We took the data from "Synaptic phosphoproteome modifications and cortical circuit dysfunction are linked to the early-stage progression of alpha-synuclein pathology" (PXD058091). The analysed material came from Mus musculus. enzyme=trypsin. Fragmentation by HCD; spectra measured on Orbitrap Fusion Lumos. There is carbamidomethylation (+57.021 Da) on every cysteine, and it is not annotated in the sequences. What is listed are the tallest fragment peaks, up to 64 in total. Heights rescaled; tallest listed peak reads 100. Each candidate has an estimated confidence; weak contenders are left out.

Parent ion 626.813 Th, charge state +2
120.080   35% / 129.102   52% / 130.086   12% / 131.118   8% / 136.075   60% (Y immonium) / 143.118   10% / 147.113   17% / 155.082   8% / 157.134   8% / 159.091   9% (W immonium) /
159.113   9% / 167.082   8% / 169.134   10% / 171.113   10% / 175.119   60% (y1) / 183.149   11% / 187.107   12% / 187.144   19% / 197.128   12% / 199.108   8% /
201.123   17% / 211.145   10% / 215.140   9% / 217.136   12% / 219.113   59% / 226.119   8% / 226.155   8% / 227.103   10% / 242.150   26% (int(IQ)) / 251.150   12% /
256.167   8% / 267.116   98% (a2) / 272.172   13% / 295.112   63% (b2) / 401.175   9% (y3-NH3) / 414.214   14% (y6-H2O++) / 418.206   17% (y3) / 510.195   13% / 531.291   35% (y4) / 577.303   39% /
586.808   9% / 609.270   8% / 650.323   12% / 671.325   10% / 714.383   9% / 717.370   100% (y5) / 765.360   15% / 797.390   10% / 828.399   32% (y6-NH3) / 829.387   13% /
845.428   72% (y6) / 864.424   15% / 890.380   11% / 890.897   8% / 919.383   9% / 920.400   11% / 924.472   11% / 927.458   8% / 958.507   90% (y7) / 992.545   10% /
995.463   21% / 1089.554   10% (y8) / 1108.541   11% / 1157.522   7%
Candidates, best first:
  YMIQWIQDR (prob. 99%)
Monoisotopic mass: 1251.6070 Da; Share of listed intensity explained: 51%; Bonds covered: 7 of 8; Species: Mus musculus; Order taken from the database: Q7-D8